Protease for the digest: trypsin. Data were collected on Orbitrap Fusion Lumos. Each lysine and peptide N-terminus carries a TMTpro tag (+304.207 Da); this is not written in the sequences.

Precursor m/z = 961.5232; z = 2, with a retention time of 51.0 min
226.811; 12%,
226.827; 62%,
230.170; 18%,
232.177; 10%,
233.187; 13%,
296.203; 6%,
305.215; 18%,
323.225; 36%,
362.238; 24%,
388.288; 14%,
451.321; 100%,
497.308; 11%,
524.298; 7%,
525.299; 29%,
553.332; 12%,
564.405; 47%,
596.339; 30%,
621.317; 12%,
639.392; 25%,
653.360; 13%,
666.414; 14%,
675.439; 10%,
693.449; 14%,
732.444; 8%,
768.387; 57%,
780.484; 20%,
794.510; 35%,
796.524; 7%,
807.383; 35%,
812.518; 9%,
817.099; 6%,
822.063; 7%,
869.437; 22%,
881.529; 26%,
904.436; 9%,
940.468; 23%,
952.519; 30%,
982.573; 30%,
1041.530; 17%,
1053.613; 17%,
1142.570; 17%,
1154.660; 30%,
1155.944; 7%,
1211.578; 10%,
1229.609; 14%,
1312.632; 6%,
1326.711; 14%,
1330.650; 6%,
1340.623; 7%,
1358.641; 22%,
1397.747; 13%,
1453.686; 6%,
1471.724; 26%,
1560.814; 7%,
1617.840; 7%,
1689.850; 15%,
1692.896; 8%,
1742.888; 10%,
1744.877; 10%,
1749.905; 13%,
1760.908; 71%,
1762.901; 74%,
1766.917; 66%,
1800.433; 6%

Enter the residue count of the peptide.
13 residues long.

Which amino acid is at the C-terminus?
It is lysine (K).

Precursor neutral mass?
1921.032 Da, found by subtracting 1.00728 from the m/z and multiplying the difference by 2.

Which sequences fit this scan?
GYAGDTATTSEIK
Match confidence: secure, 99%
Next best: none

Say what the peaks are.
{"y1": 451.32, "y2": 564.41, "y3": 693.45, "y4": 780.48, "y5": 881.53, "y6": 982.57, "y7": 1053.61, "y8": 1154.66, "y10": 1326.71, "y11": 1397.75, "y12": 1560.81, "b1": 362.24, "b2": 525.30, "b3": 596.34, "b4": 653.36, "b5": 768.39, "b6": 869.44, "b7": 940.47, "b8": 1041.53, "b9": 1142.57, "b10": 1229.61, "b11": 1358.64, "b12": 1471.72, "y3-18": 675.44, "b10-18": 1211.58, "b11-18": 1340.62, "a2": 497.31, "a11": 1330.65, "precursor-18^2": 952.52, "whole tag": 305.22}

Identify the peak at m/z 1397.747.
That peak, m/z 1397.747, is y11: the last 11 residues (AGDTATTSEIK), charge 1+.

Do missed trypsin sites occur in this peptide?
Missed sites: 0.

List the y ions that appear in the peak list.
y1, y2, y3, y4, y5, y6, y7, y8, y10, y11 and y12.